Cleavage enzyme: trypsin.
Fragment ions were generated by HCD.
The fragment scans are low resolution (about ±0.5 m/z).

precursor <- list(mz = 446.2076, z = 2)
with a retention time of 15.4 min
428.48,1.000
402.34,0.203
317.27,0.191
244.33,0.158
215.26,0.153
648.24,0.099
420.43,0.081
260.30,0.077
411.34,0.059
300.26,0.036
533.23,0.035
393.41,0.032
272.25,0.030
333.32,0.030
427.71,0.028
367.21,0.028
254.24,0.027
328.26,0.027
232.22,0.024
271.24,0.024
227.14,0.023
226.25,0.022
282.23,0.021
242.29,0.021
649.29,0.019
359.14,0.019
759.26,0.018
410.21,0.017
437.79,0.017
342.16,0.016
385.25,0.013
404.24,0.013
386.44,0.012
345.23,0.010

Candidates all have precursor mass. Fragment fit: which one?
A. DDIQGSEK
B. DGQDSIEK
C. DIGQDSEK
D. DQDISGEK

The answer is D. Compare the matched b and y ions: 1 for A, 0 for B, 0 for C and 6 for D.

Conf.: 0.99
Annotation:
- 226.25: b2-H2O
- 227.14: b2-NH3
- 244.33: b2
- 333.32: y3
- 402.34: y4-H2O
- 420.43: y4
- 648.24: y6
- 649.29: y6 isotope